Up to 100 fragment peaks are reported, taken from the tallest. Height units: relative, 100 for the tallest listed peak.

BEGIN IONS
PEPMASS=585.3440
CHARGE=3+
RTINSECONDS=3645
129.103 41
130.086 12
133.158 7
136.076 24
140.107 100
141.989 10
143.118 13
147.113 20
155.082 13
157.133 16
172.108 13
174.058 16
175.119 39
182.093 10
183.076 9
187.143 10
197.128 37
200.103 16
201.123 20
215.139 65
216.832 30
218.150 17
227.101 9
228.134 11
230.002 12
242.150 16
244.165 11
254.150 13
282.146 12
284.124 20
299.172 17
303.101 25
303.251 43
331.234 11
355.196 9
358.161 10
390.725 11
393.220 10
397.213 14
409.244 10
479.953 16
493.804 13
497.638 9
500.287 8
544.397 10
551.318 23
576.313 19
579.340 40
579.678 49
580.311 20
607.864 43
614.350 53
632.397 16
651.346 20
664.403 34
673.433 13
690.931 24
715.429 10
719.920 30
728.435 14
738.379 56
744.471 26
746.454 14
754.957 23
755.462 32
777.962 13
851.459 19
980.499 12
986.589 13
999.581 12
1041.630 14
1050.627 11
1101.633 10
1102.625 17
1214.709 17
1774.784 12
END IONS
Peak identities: 175.119 is y1 +R | 544.397 is y4 +KLK | 673.433 is y5 +E | 744.471 is y6 +A | 986.589 is y8 +EL | 493.804 is y8^2 | 1101.633 is y9 +D | 551.318 is y9^2 | 1214.709 is y10 +L | 607.864 is y10^2 | 664.403 is y11^2 +I | 728.435 is y12^2 +Q | 777.962 is y13^2 +V | 200.103 is b2 +QA | 299.172 is b3 +V | 719.920 is y12-17^2 | 182.093 is b2-18 | 183.076 is b2-17 | 282.146 is b3-17 | 172.108 is a2 | 579.340 is p-18^3 | 579.678 is p-17^3 | 358.161 is LDE internal
What it could be:
- QAVQILDELAEKLKR (prob. 0.99)
PTMs: none
Theoretical neutral mass: 1753.0098 Da
Intensity explained: 30%
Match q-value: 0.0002
Protein match: Endophilin-A2 (SH3GL1, Q99961)
Precursor neutral mass: 1753.010 Da

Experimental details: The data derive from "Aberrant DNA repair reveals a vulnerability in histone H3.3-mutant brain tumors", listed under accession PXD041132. Sample source (organism): Homo sapiens. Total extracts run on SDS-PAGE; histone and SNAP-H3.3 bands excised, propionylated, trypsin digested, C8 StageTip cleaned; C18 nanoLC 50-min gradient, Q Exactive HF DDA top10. Sample details: strain: U2OS; material: cells (histone gel bands from total extract). Digest: trypsin. How were the spectra acquired? On Q Exactive HF, using HCD.